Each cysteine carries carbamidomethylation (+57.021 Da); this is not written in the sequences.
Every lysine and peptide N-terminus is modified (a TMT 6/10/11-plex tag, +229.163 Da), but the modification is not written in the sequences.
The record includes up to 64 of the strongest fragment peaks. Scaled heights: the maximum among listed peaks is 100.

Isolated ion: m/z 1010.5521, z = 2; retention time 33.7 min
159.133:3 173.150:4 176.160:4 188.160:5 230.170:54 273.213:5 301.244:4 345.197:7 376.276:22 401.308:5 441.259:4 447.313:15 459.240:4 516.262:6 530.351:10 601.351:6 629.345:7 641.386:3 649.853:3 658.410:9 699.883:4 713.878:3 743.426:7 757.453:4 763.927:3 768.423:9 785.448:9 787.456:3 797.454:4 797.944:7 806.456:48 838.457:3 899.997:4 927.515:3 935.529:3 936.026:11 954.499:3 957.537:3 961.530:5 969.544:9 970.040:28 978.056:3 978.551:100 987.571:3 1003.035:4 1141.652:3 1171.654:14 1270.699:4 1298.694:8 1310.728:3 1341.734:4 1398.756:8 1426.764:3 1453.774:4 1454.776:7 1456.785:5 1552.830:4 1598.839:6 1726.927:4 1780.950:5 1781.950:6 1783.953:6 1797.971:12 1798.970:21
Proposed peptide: DNGIRPSSLEQM(+15.99)AK
P(correct): 99%
Mods: oxidation on M12
Mass error: +3.6 ppm
Intensity explained: 60%
Bonds covered: 9 of 13
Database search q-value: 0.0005
Organism: Mus musculus
Annotation:
tag ion 230.17
b1 345.20
y1 376.28
y2 447.31
b2 459.24
b3 516.26
y3-CH4SO 530.35
a4 601.35
b4 629.35
b10^2 649.85
y4-CH4SO 658.41
b11^2 713.88
a5 757.45
b5-NH3 768.42
b5 785.45
y5-CH4SO 787.46
y13-CH4SO^2 806.46
y13^2 838.46
p-CH4SO^2 978.55
y7-CH4SO 987.57
y9-CH4SO 1171.65
a10 1270.70
b10 1298.69

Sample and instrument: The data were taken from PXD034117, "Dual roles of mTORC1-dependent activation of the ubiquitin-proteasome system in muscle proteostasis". The origin of the sample is Mus musculus. Sample conditions: material: skeletal muscle. For digestion, trypsin was used. MS used: Q Exactive HF.